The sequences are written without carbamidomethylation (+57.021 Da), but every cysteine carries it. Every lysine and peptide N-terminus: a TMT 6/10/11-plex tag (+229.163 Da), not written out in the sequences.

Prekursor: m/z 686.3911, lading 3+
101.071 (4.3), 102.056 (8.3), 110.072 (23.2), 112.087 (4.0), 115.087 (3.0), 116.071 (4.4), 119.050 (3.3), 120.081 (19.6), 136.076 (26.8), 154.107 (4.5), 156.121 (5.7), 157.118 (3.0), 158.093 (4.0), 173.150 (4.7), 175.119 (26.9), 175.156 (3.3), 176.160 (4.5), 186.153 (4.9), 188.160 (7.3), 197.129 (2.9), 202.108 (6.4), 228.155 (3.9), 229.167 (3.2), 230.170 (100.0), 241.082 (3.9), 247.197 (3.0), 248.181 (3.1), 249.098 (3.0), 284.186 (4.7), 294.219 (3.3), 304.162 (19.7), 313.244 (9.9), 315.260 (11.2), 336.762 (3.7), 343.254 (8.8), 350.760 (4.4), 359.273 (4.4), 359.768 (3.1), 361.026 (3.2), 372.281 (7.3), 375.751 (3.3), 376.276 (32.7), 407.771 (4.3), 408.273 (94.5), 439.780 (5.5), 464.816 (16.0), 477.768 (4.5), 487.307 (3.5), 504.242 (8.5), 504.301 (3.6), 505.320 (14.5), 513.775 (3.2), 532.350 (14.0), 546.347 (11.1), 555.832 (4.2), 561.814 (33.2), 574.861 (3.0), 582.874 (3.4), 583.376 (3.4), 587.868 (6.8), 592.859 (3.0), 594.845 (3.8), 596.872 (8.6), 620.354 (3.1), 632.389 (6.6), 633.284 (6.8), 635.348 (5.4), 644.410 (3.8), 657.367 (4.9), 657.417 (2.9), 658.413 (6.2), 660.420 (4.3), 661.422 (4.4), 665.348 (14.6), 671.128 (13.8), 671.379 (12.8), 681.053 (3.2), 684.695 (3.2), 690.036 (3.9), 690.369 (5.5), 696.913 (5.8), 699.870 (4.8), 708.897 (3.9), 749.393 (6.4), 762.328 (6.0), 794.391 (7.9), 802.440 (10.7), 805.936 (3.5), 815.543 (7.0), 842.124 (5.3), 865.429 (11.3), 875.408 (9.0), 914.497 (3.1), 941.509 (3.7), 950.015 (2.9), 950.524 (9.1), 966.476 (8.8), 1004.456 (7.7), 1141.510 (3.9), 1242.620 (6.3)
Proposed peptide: LKDLYTAECEK (confident, 99%)
Intensity explained: 46%
Cleavages seen: 10 of 10
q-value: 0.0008
Neutral mass: 2056.151 Da
Order taken from the database: none
Fragment annotation: Imm-E 102.056; Imm-Y 136.076; tag ion 230.170; a1 315.260; b1 343.254; b2(2+) 350.760; y1 376.276; b3(2+) 408.273; b4(2+) 464.816; y2-18 487.307; y2 505.320; b5(2+) 546.347; b6-18(2+) 587.868; b6(2+) 596.872; b7(2+) 632.389; y3 665.348; b8(2+) 696.913; y4 794.391; b3 815.543; y5 865.429; y6 966.476; y8 1242.620

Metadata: Sample: Mus musculus. Conditions of this sample: strain: C57BL/6 background; material: tibialis anterior muscle; health: mixed: healthy and Duchenne muscular dystrophy models; time: 16 weeks of age; multiplexed genotypes: wild type, mdx, mdx52 (3 mice each); fraction: IEF fraction 69. Enzymatic digestion was performed using trypsin. Peptides were fragmented with HCD and the spectra were recorded on Q Exactive.